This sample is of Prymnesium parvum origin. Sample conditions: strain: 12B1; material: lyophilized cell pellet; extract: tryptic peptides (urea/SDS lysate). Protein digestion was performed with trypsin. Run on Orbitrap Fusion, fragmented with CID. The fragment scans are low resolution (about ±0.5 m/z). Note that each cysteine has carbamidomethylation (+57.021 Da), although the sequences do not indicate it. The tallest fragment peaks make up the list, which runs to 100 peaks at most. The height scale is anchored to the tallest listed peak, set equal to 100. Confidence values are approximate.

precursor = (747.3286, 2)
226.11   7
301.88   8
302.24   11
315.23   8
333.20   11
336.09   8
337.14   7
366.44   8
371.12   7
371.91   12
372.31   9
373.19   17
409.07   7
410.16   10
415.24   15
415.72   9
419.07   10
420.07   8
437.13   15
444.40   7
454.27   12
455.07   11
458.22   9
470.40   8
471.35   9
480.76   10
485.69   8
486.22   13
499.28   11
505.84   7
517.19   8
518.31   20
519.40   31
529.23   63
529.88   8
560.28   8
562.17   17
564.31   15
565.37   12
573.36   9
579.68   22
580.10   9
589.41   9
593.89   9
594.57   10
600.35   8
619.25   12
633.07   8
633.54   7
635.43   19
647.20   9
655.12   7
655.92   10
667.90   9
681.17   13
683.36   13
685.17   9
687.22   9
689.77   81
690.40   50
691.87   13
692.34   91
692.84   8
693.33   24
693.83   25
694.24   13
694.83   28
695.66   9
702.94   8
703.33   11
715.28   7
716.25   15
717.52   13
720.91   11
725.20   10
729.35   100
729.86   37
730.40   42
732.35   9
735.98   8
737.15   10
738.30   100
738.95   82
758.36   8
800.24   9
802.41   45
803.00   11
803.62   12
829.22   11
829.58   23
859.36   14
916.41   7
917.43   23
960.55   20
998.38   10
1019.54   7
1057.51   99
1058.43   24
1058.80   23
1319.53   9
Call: DGYTPMHGAGFQGR
P(correct): 99%
Competing matches: n/a
Modifications: none; Elemental formula: C64H92N20O20S; Share of listed intensity explained: 36%; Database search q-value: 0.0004; Taxon: Prymnesium parvum
Peaks accounted for: b3 336.09, y8 2+ 415.24, b4 437.13, y9 2+ 480.76, y10 2+ 529.23, y5 564.31, y11 2+ 580.10, y6 635.43, y13 2+ 689.77, y7 692.34, precursor-H2O 2+ 738.30, b7 802.41, y8 829.58, b8 859.36, y9 960.55, y10 1057.51, y10 M+1 1058.43, b13 1319.53